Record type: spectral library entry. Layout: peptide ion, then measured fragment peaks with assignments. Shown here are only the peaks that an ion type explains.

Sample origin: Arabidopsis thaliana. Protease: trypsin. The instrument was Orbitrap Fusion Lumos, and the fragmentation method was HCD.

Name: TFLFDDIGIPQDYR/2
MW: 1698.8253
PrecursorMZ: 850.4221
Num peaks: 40
175.119 8 y1+
201.123 4 int. DI-CO
221.129 60 a2+
226.119 4 int. PQ
229.119 3 int. DI
233.165 10 int. FL-CO
249.124 68 b2+
261.160 10 int. FL
263.103 2 int. FD
286.139 2 int. DIG
321.157 2 y2-NH3+
338.183 66 y2+
341.146 5 int. PQD
344.146 2 int. DDI
344.198 4 b3-H2O+
362.208 18 b3+
376.188 6 int. LFD
378.130 8 int. FDD
401.166 2 int. DDIG
453.210 4 y3+
491.214 10 int. LFDD
504.211 2 int. PQDY
509.279 2 b4+
523.254 2 int. FLFD
581.267 2 y4+
661.299 14 y5-NH3+
678.322 100 y5+
721.323 4 b6-H2O+
739.334 3 b6+
791.405 10 y6+
848.428 62 y7+
891.431 3 b8-H2O+
909.442 2 b8+
961.511 25 y8+
1076.538 21 y9+
1191.564 27 y10+
1320.631 2 y11-H2O+
1338.631 28 y11+
1451.713 9 y12+
1452.715 9 y12+ M+1
Certainty: 0.99